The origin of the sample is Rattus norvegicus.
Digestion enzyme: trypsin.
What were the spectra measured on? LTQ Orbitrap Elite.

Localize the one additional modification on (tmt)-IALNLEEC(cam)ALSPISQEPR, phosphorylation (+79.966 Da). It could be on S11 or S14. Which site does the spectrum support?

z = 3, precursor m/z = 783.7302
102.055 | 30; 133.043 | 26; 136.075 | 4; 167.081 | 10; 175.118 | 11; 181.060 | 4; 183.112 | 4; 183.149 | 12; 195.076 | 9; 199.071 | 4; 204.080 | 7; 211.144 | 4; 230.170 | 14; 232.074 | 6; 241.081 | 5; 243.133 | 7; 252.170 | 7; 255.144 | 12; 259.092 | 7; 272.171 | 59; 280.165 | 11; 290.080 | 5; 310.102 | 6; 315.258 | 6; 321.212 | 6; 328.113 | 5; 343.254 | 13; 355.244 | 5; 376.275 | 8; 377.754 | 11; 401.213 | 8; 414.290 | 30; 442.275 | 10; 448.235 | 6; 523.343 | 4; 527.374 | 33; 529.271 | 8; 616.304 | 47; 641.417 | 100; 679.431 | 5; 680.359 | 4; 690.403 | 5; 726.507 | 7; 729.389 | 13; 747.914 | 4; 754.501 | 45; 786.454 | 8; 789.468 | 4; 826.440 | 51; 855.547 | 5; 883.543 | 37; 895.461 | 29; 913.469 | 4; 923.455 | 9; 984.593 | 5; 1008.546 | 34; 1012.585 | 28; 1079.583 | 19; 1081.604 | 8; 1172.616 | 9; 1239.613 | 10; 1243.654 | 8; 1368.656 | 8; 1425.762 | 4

It is on S11, making the peptide (tmt)-IALNLEEC(cam)ALS(ph)PISQEPR. On the basis of y5 at 616.304, y6 at 729.389 and y7 at 826.440, the site that fits is S11, not S14.

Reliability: 0.99
Fragment assignments: b4 (641.417), y2 (272.171), y7 (826.440), y5 (616.304), b5 (754.501), b6 (883.543), y9-98 (1008.546), b3 (527.374), b2 (414.290), imm E (102.055), y8-98 (895.461), b7 (1012.585), imm C(cam) (133.043), y10-98 (1079.583), intact tag (230.170), b1 (343.254), y6 (729.389), y2-17 (255.144), internal PI-28 (183.149), y1 (175.118), y11-98 (1239.613), b8 (1172.616), y4 (529.271), y3 (401.213), b9 (1243.654), y12-98 (1368.656), internal LE (243.133), internal EE (259.092), internal C(cam)A-28 (204.080), a5 (726.507), a1 (315.258), y8-98^2 (448.235), internal C(cam)A (232.074), internal EE-18 (241.081), a7 (984.593), internal EC(cam) (290.080), a6 (855.547), internal PI (211.144), b11-98 (1425.762)